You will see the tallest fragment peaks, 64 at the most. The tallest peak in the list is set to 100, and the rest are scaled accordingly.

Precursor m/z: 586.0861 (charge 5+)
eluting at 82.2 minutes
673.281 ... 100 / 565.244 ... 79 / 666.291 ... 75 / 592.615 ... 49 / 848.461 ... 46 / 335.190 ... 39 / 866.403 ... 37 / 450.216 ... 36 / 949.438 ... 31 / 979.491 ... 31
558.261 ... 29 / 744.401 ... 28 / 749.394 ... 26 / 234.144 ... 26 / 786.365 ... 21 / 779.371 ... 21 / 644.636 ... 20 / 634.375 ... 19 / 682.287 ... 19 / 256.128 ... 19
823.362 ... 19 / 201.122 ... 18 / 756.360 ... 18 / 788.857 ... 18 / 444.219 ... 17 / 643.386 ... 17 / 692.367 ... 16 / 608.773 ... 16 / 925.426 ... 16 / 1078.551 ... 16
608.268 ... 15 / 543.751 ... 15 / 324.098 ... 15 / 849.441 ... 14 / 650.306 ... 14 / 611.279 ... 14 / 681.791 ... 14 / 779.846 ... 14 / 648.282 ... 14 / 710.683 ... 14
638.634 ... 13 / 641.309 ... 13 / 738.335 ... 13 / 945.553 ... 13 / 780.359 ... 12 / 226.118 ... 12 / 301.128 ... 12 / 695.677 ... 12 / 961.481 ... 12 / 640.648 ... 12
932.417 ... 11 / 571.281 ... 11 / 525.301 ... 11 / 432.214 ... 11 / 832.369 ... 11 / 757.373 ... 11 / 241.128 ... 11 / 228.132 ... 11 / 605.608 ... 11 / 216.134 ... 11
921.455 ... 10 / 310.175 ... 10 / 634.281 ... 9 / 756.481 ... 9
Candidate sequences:
#1 TREGNDLYHEM(ox)ITSK(cam)VISLTDDTSK [very likely, 90%]
Elemental formula: C122H200N34O47S; Theoretical neutral mass: 2925.4026 Da; Precursor mass error: -2.9 ppm; Explained intensity: 62%; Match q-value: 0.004
Peak annotations: int(IS) (201.12); y2-H2O (216.13); y2 (234.14); b2-NH3 (241.13); int(YH) (301.13); y3 (335.19); y4-H2O (432.21); b4 (444.22); y4 (450.22); b9++ (543.75); b5 (558.26); y5 (565.24); b10++ (608.27); b10++ M+1 (608.77); y6-H2O (648.28); y6 (666.29); b6 (673.28); b11++ (681.79); b11++ M+1 (682.29); b12++ (738.34); y7 (779.37); b13-H2O++ (779.85); b13-NH3++ (780.36); b7 (786.37); b13++ (788.86); b14-H2O++ (823.36); b14++ (832.37); y8 (866.40); b8-NH3 (932.42); b8 (949.44); y9-H2O (961.48); y9 (979.49); y10 (1078.55)

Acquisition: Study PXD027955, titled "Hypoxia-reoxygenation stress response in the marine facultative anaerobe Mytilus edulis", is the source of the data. This sample is of Mytilus edulis origin. Recorded for this sample: material: digestive gland mitochondria; extract: phosphoprotein enrichment; treatment: normoxic control. Protein digestion was performed with trypsin. Data were collected on Q Exactive.